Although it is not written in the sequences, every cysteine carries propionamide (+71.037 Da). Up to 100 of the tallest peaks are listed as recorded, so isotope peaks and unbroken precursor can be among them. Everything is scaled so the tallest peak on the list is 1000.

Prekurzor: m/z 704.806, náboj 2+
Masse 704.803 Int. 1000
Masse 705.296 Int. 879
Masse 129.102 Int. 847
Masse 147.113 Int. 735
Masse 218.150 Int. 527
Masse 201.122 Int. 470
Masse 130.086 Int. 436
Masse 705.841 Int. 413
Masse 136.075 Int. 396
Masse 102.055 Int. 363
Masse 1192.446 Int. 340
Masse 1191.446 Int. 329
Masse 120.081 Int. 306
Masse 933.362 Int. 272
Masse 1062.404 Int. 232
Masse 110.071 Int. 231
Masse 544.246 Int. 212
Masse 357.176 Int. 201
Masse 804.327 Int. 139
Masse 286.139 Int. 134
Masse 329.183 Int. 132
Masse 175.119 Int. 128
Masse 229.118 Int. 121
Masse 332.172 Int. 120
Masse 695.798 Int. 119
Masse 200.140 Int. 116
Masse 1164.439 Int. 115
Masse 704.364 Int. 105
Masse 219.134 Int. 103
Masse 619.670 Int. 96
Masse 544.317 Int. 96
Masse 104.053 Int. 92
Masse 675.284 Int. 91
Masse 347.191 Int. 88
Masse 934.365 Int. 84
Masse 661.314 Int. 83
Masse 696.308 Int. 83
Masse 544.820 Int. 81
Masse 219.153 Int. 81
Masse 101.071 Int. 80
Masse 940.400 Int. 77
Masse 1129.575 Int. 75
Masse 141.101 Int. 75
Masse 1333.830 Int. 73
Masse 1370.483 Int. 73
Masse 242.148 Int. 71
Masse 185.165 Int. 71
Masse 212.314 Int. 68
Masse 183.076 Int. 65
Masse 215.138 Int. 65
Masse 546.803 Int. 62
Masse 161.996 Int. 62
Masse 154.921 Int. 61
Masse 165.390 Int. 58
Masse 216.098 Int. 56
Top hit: (+27.99)-FRPDMEEEEAK
Match confidence: likely, 75%
Observed mass: 1407.597 Da
Interpreted peaks: 147.113 y1 +K, 218.150 y2 +A, 347.191 y3 +E, 332.172 b2 +(+27.99)-FR, 544.246 b4 +PD, 675.284 b5 +M, 804.327 b6 +E, 933.362 b7 +E, 1062.404 b8 +E, 1191.446 b9 +E, 129.102 y1-H2O, 130.086 y1-NH3, 200.140 y2-H2O, 201.122 y2-NH3, 329.183 y3-H2O, 695.798 precursor-H2O^2, 704.803 precursor^2, 102.055 immonium E, 104.053 immonium M, 120.081 immonium F, 219.153 y2 13C, 934.365 b7 13C, 1192.446 b9 13C

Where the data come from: The sample originates from Homo sapiens. The sample: material: brain tissue, Brodmann area 39; extract: sarkosyl-insoluble fraction; clinical group: corticobasal degeneration. The digestion used trypsin. Mass spectrometer Q Exactive HF, fragmentation HCD.